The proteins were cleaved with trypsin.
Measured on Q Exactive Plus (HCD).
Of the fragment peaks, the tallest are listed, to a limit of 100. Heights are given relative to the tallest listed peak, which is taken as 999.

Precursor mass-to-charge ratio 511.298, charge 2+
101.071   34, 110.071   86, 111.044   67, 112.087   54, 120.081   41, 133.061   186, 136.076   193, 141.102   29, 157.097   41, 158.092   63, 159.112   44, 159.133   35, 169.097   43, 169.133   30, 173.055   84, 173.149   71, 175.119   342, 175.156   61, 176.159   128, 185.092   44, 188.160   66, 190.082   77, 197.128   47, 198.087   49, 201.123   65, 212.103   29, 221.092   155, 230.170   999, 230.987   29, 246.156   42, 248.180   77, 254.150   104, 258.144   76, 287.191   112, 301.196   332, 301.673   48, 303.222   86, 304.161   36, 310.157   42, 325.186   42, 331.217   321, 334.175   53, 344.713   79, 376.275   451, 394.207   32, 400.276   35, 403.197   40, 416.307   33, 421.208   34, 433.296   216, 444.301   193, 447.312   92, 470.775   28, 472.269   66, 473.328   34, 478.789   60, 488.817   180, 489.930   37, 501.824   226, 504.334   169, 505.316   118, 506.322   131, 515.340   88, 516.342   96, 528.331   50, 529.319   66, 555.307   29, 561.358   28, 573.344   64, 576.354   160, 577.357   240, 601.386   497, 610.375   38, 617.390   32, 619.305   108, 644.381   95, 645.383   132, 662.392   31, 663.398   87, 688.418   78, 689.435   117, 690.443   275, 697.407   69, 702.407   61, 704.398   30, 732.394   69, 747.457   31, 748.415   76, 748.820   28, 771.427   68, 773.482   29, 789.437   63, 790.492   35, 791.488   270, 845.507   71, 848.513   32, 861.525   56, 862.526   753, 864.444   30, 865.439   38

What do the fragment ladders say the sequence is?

Precursor neutral mass is 1020.581 Da (m/z 511.298, charge state 2+).

y ions, from the C-terminus, starting at water plus a proton (19.018):
y1 376.275: +357.257 = K(+229.16)
y2 433.296: +57.021 = G
y3 504.334: +71.038 = A
y4 601.386: +97.052 = P
y5 688.418: +87.032 = S
Last y ion to MH+: 333.17 = an unread stretch

The b series goes from the N-terminus, and its starting value is a proton (1.007):
b2 221.092: +220.085 = possibly G + Y (order not shown)
b3 334.175: +113.083 = L/I
b4 421.208: +87.033 = S

What the steps support is [220.085 Da]LSPAGK[TMT6plex]; they leave the rest open. Read L as L or I.

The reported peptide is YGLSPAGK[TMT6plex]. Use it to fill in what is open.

- YG: calculated 220.085, observed 220.085
The whole peptide comes to 1020.581 Da, against 1020.581 measured.

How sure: very strong
Explained peaks: 376.275: y1 | 433.296: y2 | 504.334: y3 | 601.386: y4 | 301.196: y4²⁺ | 688.418: y5 | 344.713: y5²⁺ | 221.092: b2 | 334.175: b3 | 421.208: b4 | 403.197: b4-H2O | 258.144: internal GLS | 136.076: Y immonium | 230.170: whole tag